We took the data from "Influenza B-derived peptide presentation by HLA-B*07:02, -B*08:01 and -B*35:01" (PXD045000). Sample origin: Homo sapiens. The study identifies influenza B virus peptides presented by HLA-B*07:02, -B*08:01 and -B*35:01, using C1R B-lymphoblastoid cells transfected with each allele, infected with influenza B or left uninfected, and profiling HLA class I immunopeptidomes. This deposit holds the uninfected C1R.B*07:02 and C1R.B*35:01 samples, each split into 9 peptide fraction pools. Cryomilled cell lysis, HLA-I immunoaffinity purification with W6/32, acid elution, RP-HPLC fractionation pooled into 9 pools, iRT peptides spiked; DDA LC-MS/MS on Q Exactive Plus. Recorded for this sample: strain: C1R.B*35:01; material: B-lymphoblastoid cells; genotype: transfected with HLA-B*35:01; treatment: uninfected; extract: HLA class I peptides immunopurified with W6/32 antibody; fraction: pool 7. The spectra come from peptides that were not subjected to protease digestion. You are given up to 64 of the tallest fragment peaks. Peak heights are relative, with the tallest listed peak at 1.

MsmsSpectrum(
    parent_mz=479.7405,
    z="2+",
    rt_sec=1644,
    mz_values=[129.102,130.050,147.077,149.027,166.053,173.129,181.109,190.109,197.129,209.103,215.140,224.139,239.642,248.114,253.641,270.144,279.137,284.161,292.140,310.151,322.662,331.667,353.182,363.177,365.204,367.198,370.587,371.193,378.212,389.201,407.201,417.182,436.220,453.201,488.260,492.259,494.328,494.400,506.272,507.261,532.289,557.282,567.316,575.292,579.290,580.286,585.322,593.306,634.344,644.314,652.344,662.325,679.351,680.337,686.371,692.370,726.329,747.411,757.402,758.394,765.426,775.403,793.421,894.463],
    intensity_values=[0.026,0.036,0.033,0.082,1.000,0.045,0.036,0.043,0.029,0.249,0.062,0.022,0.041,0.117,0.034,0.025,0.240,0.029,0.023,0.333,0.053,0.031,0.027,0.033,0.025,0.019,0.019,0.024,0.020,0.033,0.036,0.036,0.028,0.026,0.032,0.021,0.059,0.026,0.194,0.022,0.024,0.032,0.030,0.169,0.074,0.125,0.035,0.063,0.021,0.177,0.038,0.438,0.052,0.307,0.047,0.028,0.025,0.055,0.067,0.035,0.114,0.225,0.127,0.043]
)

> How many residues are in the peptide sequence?
9 amino acid residues.

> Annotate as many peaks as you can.
  166.053 y1
  279.137 y2
  453.201 y4
  209.103 b2
  310.151 b3
  407.201 b4
  506.272 b5
  253.641 b5++
  593.306 b6
  680.337 b7
  793.421 b8
  215.140 y2-CH4SO
  389.201 y4-CH4SO
  585.322 y6-CH4SO
  686.371 y7-CH4SO
  292.140 b3-H2O
  488.260 b5-H2O
  575.292 b6-H2O
  662.325 b7-H2O
  331.667 b7-H2O++
  775.403 b8-H2O
  181.109 a2
  652.344 a7
  765.426 a8
  197.129 int(PV)
  270.144 int(ATP)
  284.161 int(PVS)
  371.193 int(PVSS)

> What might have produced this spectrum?
HATPVSSLM[+15.9949] (near certain)